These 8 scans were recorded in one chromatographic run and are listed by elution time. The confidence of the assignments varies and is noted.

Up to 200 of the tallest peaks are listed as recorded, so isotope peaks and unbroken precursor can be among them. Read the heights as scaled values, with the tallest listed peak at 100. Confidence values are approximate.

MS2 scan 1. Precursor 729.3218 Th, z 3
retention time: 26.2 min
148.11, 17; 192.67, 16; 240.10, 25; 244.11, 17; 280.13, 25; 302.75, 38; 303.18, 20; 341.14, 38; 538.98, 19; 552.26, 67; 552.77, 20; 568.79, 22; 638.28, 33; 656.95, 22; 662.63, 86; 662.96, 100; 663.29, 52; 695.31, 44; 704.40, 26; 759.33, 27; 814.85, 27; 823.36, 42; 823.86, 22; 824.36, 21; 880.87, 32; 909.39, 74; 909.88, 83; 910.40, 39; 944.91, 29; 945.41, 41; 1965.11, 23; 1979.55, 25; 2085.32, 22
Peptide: Q(deam)APAGDQQNGDAGSRDGQEQR 0.45; else QAPAGDQQNGDAGSRDGQEQR as its M+1 isotope 0.45
The 1 Da shift has two readings: isotope or deamidation.
Peak assignments, assuming the first: b3-H2O at 280.13 | y2 at 303.18 | int(PAGD) at 341.14 | y10²⁺ at 552.26 | y10²⁺ iso1 at 552.77 | y12²⁺ at 638.28 | y19³⁺ at 662.63 | y19³⁺ iso1 at 662.96 | y19³⁺ iso2 at 663.29 | y13²⁺ at 695.31 | y14²⁺ at 759.33 | y15-NH3²⁺ at 814.85 | y15²⁺ at 823.36 | y15²⁺ iso1 at 823.86 | y15²⁺ iso2 at 824.36 | y16²⁺ at 880.87 | y17²⁺ at 909.39 | y17²⁺ iso1 at 909.88 | y18²⁺ at 944.91 | y18²⁺ iso1 at 945.41

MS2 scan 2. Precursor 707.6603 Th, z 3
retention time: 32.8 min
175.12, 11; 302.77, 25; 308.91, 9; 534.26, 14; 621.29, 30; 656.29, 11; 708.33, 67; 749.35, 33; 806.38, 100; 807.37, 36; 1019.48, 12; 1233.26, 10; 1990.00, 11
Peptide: ETPGTGAGGGTSQGGVGGASSSGQR as its M+1 isotope 0.90
Calculated mass: 2118.9526 Da
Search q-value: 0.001
Peak assignments: y1 at 175.12 | y5 at 534.26 | y6 at 621.29 | y8 at 749.35 | y9 at 806.38 | y12 at 1019.48

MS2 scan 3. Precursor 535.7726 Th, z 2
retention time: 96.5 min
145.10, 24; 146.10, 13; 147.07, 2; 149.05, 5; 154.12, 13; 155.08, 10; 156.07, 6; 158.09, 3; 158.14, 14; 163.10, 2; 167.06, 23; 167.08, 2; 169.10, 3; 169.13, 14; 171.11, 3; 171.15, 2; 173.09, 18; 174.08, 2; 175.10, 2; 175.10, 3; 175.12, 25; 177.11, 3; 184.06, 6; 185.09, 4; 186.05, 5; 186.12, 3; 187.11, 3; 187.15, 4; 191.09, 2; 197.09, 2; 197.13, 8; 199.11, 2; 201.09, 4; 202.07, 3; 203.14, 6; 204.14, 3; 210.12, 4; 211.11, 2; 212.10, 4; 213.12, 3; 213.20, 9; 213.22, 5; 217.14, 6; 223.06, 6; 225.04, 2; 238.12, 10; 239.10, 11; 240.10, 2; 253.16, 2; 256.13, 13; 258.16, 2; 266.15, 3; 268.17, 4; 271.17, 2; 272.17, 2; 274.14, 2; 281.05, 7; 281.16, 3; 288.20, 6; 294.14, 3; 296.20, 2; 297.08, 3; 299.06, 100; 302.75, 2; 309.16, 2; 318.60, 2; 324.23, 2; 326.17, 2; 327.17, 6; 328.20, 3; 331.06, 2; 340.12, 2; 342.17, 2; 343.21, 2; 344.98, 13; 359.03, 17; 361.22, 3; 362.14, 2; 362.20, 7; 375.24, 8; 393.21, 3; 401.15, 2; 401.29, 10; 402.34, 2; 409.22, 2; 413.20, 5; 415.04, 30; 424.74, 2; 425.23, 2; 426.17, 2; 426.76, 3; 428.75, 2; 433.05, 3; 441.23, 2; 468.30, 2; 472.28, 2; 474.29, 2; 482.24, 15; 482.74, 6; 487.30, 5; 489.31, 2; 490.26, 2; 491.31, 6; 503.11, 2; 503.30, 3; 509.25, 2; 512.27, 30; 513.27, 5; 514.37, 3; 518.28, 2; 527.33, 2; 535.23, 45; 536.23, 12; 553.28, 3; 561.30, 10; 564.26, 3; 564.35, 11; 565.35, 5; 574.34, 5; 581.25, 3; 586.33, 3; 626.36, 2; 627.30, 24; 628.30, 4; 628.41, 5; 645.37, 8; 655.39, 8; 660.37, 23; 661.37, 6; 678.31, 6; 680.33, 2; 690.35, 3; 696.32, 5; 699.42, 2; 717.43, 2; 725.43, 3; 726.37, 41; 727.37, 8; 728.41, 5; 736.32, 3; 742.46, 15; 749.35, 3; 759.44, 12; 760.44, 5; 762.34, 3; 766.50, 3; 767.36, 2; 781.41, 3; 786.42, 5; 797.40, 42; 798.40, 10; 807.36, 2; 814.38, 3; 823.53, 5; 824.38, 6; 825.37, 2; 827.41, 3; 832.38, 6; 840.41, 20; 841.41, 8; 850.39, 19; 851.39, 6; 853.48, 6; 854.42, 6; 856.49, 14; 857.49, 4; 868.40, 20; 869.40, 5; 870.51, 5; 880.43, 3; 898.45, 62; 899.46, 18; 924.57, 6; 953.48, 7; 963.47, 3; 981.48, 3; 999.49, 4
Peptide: ATTAVDVSTLA with a sodium ion in place of a proton (+21.982 Da) (unlocalised) 0.90
Peak assignments: a2 at 145.10 | b2-H2O at 155.08 | b2 at 173.09 | y2 at 203.14 | b3-H2O at 256.13 | b3 at 274.14 | b4-H2O at 327.17 | b6 at 581.25 | y6 at 627.30 | y6 iso1 at 628.30 | b7 at 680.33 | y7 at 726.37 | y7 iso1 at 727.37 | b8-H2O at 749.35 | b8 at 767.36 | y8 at 797.40 | y8 iso1 at 798.40 | a9 at 840.41 | a9 iso1 at 841.41 | b9-H2O at 850.39 | b9-H2O iso1 at 851.39 | b9 at 868.40 | b9 iso1 at 869.40 | y9-H2O at 880.43 | y9 at 898.45 | y9 iso1 at 899.46 | b10-H2O at 963.47 | b10 at 981.48 | y10 at 999.49

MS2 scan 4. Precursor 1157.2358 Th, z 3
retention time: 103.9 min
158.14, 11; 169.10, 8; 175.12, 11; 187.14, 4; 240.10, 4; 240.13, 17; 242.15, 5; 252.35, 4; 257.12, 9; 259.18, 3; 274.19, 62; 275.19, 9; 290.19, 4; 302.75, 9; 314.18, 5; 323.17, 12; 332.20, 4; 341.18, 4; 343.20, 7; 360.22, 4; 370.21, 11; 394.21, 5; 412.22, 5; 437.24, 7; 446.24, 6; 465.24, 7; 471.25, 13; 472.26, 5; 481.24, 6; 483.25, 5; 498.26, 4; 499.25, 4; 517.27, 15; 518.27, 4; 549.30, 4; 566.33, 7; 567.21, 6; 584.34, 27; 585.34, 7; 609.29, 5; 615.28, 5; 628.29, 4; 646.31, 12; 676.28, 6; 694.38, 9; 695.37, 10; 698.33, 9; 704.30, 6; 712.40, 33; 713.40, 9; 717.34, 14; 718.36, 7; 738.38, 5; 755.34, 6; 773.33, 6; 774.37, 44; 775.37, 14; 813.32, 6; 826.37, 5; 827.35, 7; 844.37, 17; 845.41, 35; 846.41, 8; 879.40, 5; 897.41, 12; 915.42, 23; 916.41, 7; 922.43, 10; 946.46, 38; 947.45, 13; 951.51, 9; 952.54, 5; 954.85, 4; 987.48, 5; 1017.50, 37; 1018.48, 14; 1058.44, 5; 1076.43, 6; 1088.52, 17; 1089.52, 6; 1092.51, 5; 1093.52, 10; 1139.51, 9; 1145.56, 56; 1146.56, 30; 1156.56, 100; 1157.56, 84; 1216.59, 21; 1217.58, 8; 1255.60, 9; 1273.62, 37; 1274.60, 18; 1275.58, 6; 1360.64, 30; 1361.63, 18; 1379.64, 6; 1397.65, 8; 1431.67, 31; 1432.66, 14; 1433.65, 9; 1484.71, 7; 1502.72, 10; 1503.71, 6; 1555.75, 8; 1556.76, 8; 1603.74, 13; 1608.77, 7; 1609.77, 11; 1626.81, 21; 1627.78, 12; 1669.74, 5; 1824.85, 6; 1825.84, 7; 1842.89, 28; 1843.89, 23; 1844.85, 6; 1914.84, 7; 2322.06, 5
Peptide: TLQQLQPAAGSGSSSAAAPAATAASGAGAATAGAEAGDVR as its M+1 isotope 0.99
Calculated mass: 3467.6877 Da
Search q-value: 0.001
Peak assignments: int(PA) at 169.10 | y1 at 175.12 | a2 at 187.14 | int(PAA) at 240.13 | int(LQ) at 242.15 | int(QQ) at 257.12 | y2 at 274.19 | y2 iso1 at 275.19 | int(PAAT) at 341.18 | b3 at 343.20 | int(LQQ) at 370.21 | int(PAATA) at 412.22 | y4 at 446.24 | b4 at 471.25 | b4 iso1 at 472.26 | int(PAATAA) at 483.25 | y5-H2O at 499.25 | y5 at 517.27 | y5 iso1 at 518.27 | b5-H2O at 566.33 | b5 at 584.34 | b5 iso1 at 585.34 | y6-H2O at 628.29 | y6 at 646.31 | b6-H2O at 694.38 | b6-NH3 at 695.37 | b6 at 712.40 | b6 iso1 at 713.40 | y7 at 717.34 | y8 at 774.37 | y8 iso1 at 775.37 | y9 at 845.41 | y9 iso1 at 846.41 | y10 at 946.46 | b9 at 951.51 | y11 at 1017.50 | y12 at 1088.52 | y12 iso1 at 1089.52 | y13 at 1145.56 | y13 iso1 at 1146.56 | y14 at 1216.59 | y15-H2O at 1255.60 | y15 at 1273.62 | y16 at 1360.64 | y17 at 1431.67 | b16 at 1484.71 | y18 at 1502.72 | b17 at 1555.75 | b17 iso1 at 1556.76 | y19 at 1603.74 | b18-H2O at 1608.77 | b18-NH3 at 1609.77 | b18 at 1626.81 | y38²⁺ at 1627.78 | y22-H2O at 1824.85 | y22-H2O iso1 at 1825.84 | y22 at 1842.89 | y22 iso1 at 1843.89

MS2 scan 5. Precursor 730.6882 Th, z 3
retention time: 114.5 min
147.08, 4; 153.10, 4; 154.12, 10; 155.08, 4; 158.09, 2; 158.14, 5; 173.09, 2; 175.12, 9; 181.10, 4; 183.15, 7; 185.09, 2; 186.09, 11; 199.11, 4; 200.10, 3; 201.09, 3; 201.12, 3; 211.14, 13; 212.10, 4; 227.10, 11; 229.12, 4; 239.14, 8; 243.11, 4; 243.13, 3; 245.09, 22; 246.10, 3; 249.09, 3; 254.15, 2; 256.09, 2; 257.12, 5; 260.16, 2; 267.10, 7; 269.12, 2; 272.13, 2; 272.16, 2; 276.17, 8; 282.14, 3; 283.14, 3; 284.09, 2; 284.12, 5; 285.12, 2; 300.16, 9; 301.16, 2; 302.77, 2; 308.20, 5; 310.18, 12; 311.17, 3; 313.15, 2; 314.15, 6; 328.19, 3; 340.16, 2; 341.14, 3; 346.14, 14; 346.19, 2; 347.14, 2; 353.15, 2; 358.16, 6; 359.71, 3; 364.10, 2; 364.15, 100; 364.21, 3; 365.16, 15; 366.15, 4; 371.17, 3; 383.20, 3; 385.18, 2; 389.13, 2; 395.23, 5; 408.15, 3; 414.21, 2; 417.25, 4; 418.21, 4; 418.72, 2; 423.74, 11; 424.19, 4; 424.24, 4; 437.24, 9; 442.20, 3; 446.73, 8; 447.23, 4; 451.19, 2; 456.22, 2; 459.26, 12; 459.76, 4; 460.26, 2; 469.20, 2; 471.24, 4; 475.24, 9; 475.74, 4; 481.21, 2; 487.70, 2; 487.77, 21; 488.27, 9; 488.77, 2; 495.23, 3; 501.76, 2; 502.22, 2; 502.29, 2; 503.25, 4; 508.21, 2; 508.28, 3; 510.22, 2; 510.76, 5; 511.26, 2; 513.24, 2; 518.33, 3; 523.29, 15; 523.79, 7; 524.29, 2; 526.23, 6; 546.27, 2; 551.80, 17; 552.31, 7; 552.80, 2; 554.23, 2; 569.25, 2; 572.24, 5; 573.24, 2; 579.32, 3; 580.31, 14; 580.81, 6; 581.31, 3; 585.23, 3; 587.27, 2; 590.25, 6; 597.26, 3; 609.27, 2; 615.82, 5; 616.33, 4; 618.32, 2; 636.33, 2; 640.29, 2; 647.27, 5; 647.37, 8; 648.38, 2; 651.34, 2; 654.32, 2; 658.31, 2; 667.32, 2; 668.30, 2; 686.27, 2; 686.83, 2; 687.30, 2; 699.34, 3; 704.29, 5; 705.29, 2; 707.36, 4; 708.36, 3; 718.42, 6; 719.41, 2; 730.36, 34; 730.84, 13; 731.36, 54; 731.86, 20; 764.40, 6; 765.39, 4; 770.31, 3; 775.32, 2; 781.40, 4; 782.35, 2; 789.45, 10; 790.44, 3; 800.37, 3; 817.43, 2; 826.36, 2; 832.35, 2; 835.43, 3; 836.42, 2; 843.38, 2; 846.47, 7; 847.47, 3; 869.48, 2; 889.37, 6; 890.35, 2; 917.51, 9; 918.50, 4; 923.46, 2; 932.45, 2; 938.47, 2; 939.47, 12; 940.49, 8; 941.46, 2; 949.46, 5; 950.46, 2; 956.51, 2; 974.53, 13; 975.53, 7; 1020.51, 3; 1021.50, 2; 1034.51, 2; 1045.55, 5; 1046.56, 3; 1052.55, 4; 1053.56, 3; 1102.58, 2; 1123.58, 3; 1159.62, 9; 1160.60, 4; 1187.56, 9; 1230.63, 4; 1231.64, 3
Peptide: PLPPLEAAGAGAGGAAGGAGGPEPM(ox)T 0.99
Calculated mass: 2189.0423 Da
Mass error: +0.2 ppm
Peak assignments: a2 at 183.15 | int(GAG) at 186.09 | int(AAG) at 200.10 | b2 at 211.14 | int(GGP) at 212.10 | int(GAGG) at 243.11 | y2-H2O at 249.09 | int(AGAG) at 257.12 | y2 at 267.10 | int(AGGP) at 283.14 | int(GPE) at 284.12 | y3-CH4SO at 300.16 | y3-CH4SO iso1 at 301.16 | b3 at 308.20 | int(GGPE) at 341.14 | y3-H2O at 346.14 | y3-H2O iso1 at 347.14 | y3 at 364.15 | y3 iso1 at 365.16 | int(PPLE) at 437.24 | b5 at 518.33 | y5-H2O at 572.24 | y5-H2O iso1 at 573.24 | int(PPLEAA) at 579.32 | y5 at 590.25 | y7-CH4SO at 640.29 | y6 at 647.27 | b6 at 647.37 | b6 iso1 at 648.38 | y7-H2O at 686.27 | y7 at 704.29 | y7 iso1 at 705.29 | b7 at 718.42 | y8 at 775.32 | b8 at 789.45 | y9 at 832.35 | b9 at 846.47 | y10 at 889.37 | b10 at 917.51 | b11-H2O at 956.51 | b11 at 974.53 | b11 iso1 at 975.53 | b12 at 1045.55 | b12 iso1 at 1046.56 | b13 at 1102.58 | b14 at 1159.62 | b15 at 1230.63 | b15 iso1 at 1231.64

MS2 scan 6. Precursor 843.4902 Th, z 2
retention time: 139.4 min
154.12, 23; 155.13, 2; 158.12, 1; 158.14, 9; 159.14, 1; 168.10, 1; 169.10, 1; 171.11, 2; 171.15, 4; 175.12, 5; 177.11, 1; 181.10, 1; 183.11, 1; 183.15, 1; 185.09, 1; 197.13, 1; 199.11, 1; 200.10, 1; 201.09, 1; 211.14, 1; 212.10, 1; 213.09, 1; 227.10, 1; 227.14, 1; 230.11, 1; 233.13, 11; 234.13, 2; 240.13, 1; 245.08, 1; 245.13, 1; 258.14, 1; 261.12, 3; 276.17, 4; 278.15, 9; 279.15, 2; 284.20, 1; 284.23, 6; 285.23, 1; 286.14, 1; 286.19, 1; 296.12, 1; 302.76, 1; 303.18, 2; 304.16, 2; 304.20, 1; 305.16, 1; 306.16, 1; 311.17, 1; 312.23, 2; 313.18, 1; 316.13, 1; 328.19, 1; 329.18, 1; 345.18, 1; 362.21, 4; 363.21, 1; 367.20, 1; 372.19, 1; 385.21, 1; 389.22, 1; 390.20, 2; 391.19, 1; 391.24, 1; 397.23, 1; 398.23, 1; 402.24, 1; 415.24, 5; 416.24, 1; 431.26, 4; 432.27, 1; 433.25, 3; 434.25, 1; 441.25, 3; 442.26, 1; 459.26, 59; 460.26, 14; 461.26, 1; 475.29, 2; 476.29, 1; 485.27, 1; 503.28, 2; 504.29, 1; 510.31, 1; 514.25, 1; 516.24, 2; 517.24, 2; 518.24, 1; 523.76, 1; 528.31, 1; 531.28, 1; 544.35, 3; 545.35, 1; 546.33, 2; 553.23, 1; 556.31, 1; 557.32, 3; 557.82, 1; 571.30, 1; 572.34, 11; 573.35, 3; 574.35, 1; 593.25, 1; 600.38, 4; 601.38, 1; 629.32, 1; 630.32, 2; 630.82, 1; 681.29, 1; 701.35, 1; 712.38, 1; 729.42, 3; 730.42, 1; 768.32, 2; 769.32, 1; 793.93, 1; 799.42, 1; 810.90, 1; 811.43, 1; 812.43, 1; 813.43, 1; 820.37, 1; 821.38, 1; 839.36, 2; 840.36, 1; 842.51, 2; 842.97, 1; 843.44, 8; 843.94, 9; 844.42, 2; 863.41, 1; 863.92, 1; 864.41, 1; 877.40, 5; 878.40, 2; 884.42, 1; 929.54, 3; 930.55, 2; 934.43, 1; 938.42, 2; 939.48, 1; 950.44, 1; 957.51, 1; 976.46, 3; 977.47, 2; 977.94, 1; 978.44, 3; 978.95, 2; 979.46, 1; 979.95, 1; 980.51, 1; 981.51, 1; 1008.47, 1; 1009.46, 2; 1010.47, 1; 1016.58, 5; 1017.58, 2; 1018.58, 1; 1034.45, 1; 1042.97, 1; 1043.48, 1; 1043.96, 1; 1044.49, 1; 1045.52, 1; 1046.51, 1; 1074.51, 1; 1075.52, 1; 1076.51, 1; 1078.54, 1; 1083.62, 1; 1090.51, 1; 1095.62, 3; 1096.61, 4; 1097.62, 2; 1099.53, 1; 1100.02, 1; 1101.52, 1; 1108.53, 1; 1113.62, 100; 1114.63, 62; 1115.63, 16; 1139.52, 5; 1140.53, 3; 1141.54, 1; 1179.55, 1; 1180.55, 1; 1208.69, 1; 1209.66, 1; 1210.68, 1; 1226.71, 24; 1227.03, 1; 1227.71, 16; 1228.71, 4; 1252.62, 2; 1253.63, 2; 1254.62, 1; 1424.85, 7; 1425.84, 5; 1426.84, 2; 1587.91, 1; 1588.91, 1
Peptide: LAGSIKHHGGRAAAALR 0.50; else other 0.50
Peak assignments: y1 at 175.12 | b4-H2O at 311.17 | b4 at 329.18 | b5 at 442.26 | y6 at 572.34 | y6 iso1 at 573.35 | y6 iso2 at 574.35 | b11-H2O at 1096.61 | b11-H2O iso1 at 1097.62

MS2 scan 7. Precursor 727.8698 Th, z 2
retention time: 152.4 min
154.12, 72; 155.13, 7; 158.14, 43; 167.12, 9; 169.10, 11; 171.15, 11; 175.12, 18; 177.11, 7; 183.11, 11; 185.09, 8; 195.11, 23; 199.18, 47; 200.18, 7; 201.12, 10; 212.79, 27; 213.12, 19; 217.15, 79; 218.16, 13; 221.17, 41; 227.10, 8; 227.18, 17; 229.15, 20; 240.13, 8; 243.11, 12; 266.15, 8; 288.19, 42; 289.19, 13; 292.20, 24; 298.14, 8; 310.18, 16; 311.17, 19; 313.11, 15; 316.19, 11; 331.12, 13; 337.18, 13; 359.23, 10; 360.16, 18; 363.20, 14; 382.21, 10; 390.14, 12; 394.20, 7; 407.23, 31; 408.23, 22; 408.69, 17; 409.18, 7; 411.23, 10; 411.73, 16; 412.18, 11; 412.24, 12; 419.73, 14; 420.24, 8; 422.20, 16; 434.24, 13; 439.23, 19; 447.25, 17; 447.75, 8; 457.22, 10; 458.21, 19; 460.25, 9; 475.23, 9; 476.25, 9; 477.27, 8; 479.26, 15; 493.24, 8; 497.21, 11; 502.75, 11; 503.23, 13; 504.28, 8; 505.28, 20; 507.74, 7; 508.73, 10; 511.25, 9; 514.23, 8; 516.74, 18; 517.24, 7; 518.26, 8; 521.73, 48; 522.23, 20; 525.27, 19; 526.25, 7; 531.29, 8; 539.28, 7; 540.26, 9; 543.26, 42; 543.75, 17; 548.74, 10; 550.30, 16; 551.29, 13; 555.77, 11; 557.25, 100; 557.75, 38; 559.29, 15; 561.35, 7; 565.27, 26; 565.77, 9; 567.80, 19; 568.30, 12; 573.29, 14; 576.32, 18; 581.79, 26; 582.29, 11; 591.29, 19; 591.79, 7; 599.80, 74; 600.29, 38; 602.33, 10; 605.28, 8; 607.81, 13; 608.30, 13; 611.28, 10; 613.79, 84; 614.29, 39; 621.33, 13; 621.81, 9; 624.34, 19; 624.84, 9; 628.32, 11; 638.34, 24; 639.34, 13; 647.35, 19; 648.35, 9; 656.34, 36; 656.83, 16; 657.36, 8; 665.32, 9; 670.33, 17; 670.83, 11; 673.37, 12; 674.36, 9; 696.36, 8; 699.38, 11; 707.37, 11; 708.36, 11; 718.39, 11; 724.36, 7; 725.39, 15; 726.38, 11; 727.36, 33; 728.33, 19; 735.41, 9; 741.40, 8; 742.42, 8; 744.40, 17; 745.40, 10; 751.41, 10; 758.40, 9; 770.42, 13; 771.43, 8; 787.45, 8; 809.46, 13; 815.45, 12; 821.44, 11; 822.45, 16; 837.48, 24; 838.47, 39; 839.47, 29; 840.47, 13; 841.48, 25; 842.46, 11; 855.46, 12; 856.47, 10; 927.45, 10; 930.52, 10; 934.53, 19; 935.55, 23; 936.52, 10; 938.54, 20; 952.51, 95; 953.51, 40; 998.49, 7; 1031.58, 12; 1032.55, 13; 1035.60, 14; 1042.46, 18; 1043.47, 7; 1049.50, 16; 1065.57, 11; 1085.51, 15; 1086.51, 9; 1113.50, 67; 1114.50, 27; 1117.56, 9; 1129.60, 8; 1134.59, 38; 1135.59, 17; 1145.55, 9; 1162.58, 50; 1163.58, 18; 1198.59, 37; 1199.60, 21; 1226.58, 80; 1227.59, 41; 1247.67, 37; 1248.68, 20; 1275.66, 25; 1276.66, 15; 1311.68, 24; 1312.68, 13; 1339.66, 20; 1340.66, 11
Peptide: GGQM(ox)LPPPPEALIP with a sodium ion in place of a proton (+21.982 Da); the site is not settled 0.40; else other 0.60
Peak assignments: y2 at 229.15 | b3 at 243.11 | b4 at 390.14 | b5-CH4SO at 439.23 | a5 at 475.23 | b5 at 503.23 | y7 at 758.40 | y8 at 855.46 | y9 at 952.51 | y9 iso1 at 953.51 | b10 at 1042.46 | b10 iso1 at 1043.47 | b11-CH4SO at 1049.50 | a11 at 1085.51 | a11 iso1 at 1086.51 | b11 at 1113.50 | b11 iso1 at 1114.50 | b12-CH4SO at 1162.58 | b12-CH4SO iso1 at 1163.58 | a12 at 1198.59 | a12 iso1 at 1199.60 | b12 at 1226.58 | b12 iso1 at 1227.59 | b13-CH4SO at 1275.66 | b13-CH4SO iso1 at 1276.66 | a13 at 1311.68 | a13 iso1 at 1312.68 | b13 at 1339.66 | b13 iso1 at 1340.66

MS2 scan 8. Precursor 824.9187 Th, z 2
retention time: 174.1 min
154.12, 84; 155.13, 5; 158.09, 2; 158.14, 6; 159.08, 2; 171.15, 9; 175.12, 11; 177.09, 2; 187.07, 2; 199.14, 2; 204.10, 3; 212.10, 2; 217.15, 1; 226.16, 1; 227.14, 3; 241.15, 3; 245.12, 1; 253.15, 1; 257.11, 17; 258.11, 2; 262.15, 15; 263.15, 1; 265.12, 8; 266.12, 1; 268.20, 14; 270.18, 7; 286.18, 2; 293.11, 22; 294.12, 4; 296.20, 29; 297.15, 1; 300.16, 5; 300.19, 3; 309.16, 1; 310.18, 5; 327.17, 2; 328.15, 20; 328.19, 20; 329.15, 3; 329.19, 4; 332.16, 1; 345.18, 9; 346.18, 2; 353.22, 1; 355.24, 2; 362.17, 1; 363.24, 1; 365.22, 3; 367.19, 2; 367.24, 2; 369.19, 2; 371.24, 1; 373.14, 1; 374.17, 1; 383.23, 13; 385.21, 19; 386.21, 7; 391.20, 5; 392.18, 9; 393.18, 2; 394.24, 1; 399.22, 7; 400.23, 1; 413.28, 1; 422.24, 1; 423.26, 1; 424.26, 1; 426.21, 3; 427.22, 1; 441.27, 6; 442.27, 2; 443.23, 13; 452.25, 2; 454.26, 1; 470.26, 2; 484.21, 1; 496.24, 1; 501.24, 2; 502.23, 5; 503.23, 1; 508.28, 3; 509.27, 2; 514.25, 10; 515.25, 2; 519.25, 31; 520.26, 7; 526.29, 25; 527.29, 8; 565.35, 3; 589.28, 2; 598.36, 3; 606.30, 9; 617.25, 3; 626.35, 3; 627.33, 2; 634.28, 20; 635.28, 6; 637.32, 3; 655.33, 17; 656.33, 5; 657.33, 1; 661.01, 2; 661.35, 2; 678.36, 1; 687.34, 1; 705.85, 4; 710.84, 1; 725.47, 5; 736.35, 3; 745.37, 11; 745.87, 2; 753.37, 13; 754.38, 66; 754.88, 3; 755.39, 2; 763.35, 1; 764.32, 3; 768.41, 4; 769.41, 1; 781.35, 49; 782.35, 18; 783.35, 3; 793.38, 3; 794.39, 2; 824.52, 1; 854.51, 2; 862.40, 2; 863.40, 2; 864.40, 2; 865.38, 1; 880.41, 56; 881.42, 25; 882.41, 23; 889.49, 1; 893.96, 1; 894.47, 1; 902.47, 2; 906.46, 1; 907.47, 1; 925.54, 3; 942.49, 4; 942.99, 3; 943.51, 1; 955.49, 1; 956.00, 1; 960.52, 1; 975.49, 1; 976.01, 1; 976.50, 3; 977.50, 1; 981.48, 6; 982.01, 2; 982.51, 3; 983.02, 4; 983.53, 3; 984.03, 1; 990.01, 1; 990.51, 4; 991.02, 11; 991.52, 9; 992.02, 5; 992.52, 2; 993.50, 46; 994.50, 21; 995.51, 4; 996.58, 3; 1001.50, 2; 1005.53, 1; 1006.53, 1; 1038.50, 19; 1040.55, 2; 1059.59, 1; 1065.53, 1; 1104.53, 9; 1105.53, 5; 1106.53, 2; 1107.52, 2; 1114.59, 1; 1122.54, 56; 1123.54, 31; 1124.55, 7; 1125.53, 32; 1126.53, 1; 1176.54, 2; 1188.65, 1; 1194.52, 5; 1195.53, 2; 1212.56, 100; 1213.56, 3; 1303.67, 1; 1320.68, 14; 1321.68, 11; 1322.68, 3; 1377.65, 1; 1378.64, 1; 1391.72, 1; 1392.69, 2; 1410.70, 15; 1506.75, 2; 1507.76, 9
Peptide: none found

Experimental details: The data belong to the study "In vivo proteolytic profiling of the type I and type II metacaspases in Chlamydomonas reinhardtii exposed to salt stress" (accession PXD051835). The sample comes from Chlamydomonas reinhardtii. The study maps in vivo protease substrates of the two metacaspases (type I and type II) of the green alga Chlamydomonas reinhardtii under standard conditions and salt stress. Wild type and each metacaspase mutant were differentially labelled at protein N-termini, mixed 1:1, and N-terminal peptides enriched, giving four mixed samples (two mutants by two conditions). Sample conditions: material: cells; extract: N-terminal peptides enriched by strong cation exchange; mix: wild type (light label) and metacaspase mutant (heavy label). Protease used: trypsin. Mass spectrometer Q Exactive HF, fragmentation HCD.